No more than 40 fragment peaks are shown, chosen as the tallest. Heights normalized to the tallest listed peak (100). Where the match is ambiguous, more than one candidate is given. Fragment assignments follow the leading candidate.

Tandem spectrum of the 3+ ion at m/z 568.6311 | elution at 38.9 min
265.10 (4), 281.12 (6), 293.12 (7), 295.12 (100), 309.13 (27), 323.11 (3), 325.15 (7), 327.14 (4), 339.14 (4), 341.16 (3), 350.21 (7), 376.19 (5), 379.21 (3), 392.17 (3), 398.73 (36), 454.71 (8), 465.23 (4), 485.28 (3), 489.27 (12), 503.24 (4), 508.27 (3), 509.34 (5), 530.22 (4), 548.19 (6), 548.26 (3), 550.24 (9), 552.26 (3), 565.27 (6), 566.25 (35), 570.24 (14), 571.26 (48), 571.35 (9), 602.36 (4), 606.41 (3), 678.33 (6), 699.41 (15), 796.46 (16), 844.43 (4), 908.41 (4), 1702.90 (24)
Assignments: 376.19 = y4, 489.27 = y5 +L, 602.36 = y6 +I, 699.41 = y7 +P, 350.21 = y7(2+), 796.46 = y8 +P, 398.73 = y8(2+), 392.17 = b3 +PM(ox)F, 550.24 = b5 +TG, 678.33 = b6 +K, 908.41 = b8 +TE, 454.71 = b8(2+), 503.24 = b9(2+) +P, 844.43 = b8-CH4SO, 606.41 = internal PPILGK
Sequences that fit:
1. PM(ox)FTGKTEPPILGKGD [almost certain, 99%]
Modified residues: oxidation on M2
Chemical formula: C76H122N18O24S
Theoretical neutral mass: 1702.8600 Da
Mass error: +6.7 ppm
Share of listed intensity explained: 29%
Backbone bonds with an ion: 8 of 15
Order not fixed by the main ion series: P1-F3, T4-G5, T7-E8, G13-D16

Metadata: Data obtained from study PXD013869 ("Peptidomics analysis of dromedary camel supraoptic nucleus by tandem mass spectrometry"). Sample: Camelus dromedarius. Sample conditions: run type: fraction series; material: supraoptic nucleus; setting: summer; extract: aqueous 2,5-dihydroxybenzoic acid extract, C18 HPLC fraction. The peptides were measured without protease digestion. Which instrument? impact HD.